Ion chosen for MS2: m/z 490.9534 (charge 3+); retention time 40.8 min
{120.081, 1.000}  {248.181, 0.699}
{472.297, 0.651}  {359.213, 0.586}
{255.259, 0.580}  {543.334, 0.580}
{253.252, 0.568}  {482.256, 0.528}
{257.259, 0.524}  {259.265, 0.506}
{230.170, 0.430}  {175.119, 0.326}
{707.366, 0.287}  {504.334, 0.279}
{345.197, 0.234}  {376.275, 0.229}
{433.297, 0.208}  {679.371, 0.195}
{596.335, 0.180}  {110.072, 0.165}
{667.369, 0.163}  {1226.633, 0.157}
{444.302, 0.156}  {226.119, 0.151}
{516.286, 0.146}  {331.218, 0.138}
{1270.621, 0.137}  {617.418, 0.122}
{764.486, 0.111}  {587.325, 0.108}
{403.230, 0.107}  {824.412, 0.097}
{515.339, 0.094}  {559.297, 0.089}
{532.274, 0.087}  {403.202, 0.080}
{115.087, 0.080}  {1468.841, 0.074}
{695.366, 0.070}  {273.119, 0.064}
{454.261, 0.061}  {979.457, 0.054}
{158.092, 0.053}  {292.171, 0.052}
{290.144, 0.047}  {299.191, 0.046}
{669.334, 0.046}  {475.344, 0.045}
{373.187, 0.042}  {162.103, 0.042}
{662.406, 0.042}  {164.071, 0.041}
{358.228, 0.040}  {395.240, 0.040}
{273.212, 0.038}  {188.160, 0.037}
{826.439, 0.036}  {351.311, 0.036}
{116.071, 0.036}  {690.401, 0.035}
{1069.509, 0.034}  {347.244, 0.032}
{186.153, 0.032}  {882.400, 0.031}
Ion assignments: 376.275: y1 +K[TMT6plex]; 433.297: y2 +G; 504.334: y3 +A; 617.418: y4 +L; 764.486: y5 +F; 345.197: b1 +[TMT6plex]-N[Deamidated]; 482.256: b2 +H; 707.366: b4 +PQ; 454.261: a2; 679.371: a4; 373.187: int PQF; 110.072: H immonium; 120.081: F immonium; 230.170: tag ion
Putative peptide: [TMT6plex]-N[Deamidated]HPQFLAGK[TMT6plex]
Assignment confidence: near certain
Formula: C62[13C]8H109N15[15N]2O17 | Precursor error: -0.9 ppm | Matched intensity: 32% | Bond coverage: 7 of 8 | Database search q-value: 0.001 | Protein: Cupin type-1 domain-containing protein (KIW84_024656, A0A9D5BCZ9) | Position in protein: 366-374 | Species: Pisum sativum | Observed mass: 1469.838 Da | Order taken from the database: P3-Q4

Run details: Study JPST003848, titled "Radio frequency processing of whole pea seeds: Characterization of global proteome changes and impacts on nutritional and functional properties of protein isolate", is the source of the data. Sample from Lathyrus oleraceus subsp. oleraceus. Recorded for this sample: material: seed protein isolate. The protease here was trypsin. MS used: Q Exactive.